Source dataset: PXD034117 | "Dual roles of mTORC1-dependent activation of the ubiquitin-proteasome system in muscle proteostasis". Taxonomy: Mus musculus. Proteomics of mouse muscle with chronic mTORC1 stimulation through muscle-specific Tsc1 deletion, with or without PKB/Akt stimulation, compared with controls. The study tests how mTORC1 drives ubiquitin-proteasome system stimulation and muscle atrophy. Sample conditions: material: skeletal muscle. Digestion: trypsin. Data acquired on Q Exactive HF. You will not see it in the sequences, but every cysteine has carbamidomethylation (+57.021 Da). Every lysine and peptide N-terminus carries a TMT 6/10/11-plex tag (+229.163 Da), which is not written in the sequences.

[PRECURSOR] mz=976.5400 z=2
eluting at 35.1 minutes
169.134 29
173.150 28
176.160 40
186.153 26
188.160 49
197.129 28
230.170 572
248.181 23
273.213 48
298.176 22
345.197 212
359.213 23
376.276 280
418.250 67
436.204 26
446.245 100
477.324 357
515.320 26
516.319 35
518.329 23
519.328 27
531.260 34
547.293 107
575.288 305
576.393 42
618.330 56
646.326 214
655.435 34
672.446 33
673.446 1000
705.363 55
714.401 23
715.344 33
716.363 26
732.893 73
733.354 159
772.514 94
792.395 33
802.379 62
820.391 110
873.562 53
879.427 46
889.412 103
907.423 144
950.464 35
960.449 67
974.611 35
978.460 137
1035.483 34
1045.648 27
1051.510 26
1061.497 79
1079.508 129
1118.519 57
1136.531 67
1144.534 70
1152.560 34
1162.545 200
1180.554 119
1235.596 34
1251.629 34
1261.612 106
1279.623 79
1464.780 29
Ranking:
1) DTEASSSATTVPVTK [0.99]
Modified residues: only the fixed ones
Calculated mass: 1951.0515 Da
Mass error: +7.1 ppm
Share of listed intensity explained: 86%
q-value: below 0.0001
Taxon: Mus musculus
Precursor neutral mass: 1951.065 Da
Residues the ladder does not order: none
Peak labels: 169.134 int(VP-CO), 197.129 int(VP), 230.170 whole tag, 298.176 int(TVP), 345.197 b_1, 376.276 y_1, 418.250 a_2, 446.245 b_2, 477.324 y_2, 547.293 a_3, 575.288 b_3, 576.393 y_3, 618.330 a_4, 646.326 b_4, 655.435 y_4-H2O, 673.446 y_4, 705.363 a_5, 715.344 b_5-H2O, 733.354 b_5, 772.514 y_5, 792.395 a_6, 802.379 b_6-H2O, 820.391 b_6, 873.562 y_6, 879.427 a_7, 889.412 b_7-H2O, 907.423 b_7, 950.464 a_8, 960.449 b_8-H2O, 974.611 y_7, 978.460 b_8, 1045.648 y_8, 1051.510 a_9, 1061.497 b_9-H2O, 1079.508 b_9, 1152.560 a_10, 1162.545 b_10-H2O, 1180.554 b_10, 1251.629 a_11, 1261.612 b_11-H2O, 1279.623 b_11